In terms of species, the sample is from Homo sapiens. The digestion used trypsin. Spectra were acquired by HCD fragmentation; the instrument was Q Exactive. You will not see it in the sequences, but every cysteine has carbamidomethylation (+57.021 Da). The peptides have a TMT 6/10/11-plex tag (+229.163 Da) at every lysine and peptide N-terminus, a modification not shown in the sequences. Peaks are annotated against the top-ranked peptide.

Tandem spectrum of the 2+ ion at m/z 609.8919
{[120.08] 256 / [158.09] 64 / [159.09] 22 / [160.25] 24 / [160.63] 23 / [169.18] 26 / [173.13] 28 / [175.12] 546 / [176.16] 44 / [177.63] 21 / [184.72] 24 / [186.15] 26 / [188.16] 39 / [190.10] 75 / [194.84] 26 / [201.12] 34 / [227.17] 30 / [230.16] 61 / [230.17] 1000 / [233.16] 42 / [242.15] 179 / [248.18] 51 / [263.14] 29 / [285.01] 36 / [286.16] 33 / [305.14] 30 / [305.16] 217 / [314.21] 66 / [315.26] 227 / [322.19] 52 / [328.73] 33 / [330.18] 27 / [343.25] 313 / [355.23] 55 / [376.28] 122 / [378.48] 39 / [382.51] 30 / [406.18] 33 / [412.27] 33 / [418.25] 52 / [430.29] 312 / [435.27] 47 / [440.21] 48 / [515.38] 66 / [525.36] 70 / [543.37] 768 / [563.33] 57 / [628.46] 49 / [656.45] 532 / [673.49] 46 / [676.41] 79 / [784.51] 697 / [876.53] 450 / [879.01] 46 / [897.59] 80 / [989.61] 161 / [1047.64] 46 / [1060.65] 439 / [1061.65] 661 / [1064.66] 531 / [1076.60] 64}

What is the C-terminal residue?
Arginine (R)

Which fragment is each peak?
120.08 -> imm F, 158.09 -> y1-NH3, 173.13 -> int SL-CO, 175.12 -> y1, 201.12 -> int SL, 227.17 -> int LI, 230.17 -> tag ion, 242.15 -> int IQ, 305.16 -> y2-NH3, 314.21 -> int SLI, 315.26 -> a1, 322.19 -> y2, 343.25 -> b1, 355.23 -> int LIQ, 412.27 -> b2-H2O, 418.25 -> y3-NH3, 430.29 -> b2, 435.27 -> y3, 515.38 -> a3, 525.36 -> b3-H2O, 543.37 -> b3, 563.33 -> y4, 628.46 -> a4, 656.45 -> b4, 676.41 -> y5, 784.51 -> b5, 876.53 -> y7, 897.59 -> b6

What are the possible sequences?
ISLIQIFR
Probability: 99%
Could also be: none close